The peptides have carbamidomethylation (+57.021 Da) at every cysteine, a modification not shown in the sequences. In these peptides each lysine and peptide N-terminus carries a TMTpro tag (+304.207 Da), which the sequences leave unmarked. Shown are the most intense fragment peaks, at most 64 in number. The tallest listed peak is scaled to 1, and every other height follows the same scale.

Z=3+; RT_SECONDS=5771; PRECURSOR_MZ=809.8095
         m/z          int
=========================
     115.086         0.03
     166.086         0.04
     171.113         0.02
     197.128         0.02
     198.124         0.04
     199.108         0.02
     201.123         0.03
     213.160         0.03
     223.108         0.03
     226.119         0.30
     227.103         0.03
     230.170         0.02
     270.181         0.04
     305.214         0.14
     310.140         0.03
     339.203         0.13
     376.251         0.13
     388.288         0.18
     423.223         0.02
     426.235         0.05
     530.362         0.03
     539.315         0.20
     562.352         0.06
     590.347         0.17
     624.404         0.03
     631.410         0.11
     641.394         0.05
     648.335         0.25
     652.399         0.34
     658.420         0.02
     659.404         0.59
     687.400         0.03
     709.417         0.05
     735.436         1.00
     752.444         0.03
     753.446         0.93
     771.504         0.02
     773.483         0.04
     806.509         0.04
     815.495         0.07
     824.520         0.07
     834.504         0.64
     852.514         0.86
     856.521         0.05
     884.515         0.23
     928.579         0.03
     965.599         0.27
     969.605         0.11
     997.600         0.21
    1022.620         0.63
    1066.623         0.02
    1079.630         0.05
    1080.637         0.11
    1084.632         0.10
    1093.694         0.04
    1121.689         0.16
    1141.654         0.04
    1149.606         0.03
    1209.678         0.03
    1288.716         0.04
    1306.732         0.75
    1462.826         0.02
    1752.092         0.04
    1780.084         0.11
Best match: AYLTVLGVPEKPQISGF, 0.99
Mods: only the fixed ones
Chemical formula: C102[13C]14H185N21[15N]4O30
Calculated mass: 2426.4070 Da
Precursor mass error: -0.1 ppm
Explained intensity: 88%
Backbone bonds with an ion: 15 of 16
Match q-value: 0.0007
Species: Rattus norvegicus
Measured neutral mass: 2426.407 Da
Fragment matches:
| m/z | ion |
|---|---|
| 166.086 | y1 |
| 223.108 | y2 |
| 310.140 | y3 |
| 423.223 | y4 |
| 648.335 | y6 |
| 1080.637 | y7 |
| 1209.678 | y8 |
| 1306.732 | y9 |
| 1462.826 | y11 |
| 376.251 | b1 |
| 539.315 | b2 |
| 652.399 | b3 |
| 753.446 | b4 |
| 852.514 | b5 |
| 965.599 | b6 |
| 1022.620 | b7 |
| 1121.689 | b8 |
| 1780.084 | b11 |
| 1288.716 | y9-H2O |
| 735.436 | b4-H2O |
| 834.504 | b5-H2O |
| 624.404 | a3 |
| 824.520 | a5 |
| 1093.694 | a8 |
| 1752.092 | a11 |
| 171.113 | internal LG |
| 197.128 | internal VP |
| 198.124 | internal PQ-CO |
| 199.108 | internal PE-CO |
| 201.123 | internal TV |
| 213.160 | internal VL |
| 226.119 | internal PQ |
| 227.103 | internal PE |
| 270.181 | internal VLG |
| 339.203 | internal PQI |
| 426.235 | internal PQIS |
| 530.362 | internal KP |
| 562.352 | internal EK |
| 641.394 | internal PEK-H2O |
| 658.420 | internal KPQ |
| 659.404 | internal PEK |
| 771.504 | internal KPQI |
| 884.515 | internal PEKPQ |
| 997.600 | internal PEKPQI |
| 305.214 | whole tag |

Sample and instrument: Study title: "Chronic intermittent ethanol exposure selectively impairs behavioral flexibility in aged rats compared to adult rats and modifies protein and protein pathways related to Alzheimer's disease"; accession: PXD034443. The sample material stems from Rattus norvegicus. Experimental condition: material: hippocampus; time: aged (70 weeks old at start); tmt mix: ethanol gavage and water gavage rats; fraction: 19. Peptides were generated by digestion with trypsin. Spectra from Q Exactive HF.